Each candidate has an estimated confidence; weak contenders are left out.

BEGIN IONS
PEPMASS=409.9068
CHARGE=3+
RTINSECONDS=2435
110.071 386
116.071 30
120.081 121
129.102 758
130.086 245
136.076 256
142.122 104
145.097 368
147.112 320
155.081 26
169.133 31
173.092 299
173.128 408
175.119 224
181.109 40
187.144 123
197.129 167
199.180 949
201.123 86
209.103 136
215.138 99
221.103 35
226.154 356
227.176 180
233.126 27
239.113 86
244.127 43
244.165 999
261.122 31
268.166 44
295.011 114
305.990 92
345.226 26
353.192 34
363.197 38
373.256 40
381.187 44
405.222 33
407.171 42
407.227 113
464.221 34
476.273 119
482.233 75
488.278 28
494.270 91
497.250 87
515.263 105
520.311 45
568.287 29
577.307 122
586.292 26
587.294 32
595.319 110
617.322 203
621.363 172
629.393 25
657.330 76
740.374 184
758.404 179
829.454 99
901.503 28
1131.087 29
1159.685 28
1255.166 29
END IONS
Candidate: ILTAAHTLYPK, moderate, 80%; or ILTAAHTIYPK, very low, 20%
Measured neutral mass: 1226.699 Da
Identified fragments under the best match:
y2: 244.165
a2: 199.180
y1-H2O: 129.102
imm H: 110.071
y2-H2O: 226.154
y1: 147.112
imm Y: 136.076
y1-NH3: 130.086
b2: 227.176
y5: 621.363
y3: 407.227
int. HTLY: 515.263
y7: 829.454
y4: 520.311
int. TAAH: 381.187
int. TAA: 244.127

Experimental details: Source organism: Homo sapiens. Fragmentation was carried out by HCD.